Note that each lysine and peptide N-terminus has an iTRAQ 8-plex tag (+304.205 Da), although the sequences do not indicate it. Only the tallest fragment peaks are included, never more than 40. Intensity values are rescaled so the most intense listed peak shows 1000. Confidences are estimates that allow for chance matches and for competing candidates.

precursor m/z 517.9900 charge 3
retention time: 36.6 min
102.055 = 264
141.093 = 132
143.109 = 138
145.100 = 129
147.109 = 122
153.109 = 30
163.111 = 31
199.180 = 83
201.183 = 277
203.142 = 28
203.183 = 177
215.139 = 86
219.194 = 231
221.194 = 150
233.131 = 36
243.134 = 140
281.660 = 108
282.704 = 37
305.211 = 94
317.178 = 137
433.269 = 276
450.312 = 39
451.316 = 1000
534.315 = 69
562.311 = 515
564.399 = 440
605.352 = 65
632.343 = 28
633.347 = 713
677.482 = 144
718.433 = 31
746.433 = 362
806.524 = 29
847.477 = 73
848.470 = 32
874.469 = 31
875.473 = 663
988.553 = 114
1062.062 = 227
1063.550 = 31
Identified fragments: 451.316: y1; 564.399: y2; 282.704: y2++; 677.482: y3; 806.524: y4; 433.269: b1; 562.311: b2; 633.347: b3; 746.433: b4; 875.473: b5; 988.553: b6; 534.315: a2; 605.352: a3; 718.433: a4; 847.477: a5; 215.139: internal LE-CO; 243.134: internal LE; 102.055: imm E; 305.211: intact tag
Best hit: QEALELIK
P(correct): 99%
Could also be: nothing close
Chemical formula: C56[13C]14H122N16[15N]2O20
Calculated monoisotopic mass: 1550.9493 Da
Error: -0.7 ppm
Share of listed intensity explained: 70%

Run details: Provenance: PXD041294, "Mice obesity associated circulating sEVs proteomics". Sample details: organism: Mus musculus; strain: C57BL/6; material: circulating small extracellular vesicles from blood; extract: ultracentrifugation-purified small extracellular vesicles, tryptic peptides; diet: control diet and high fat diet samples mixed (iTRAQ). Proteins were subjected to digestion with trypsin. MS instrument: Q Exactive.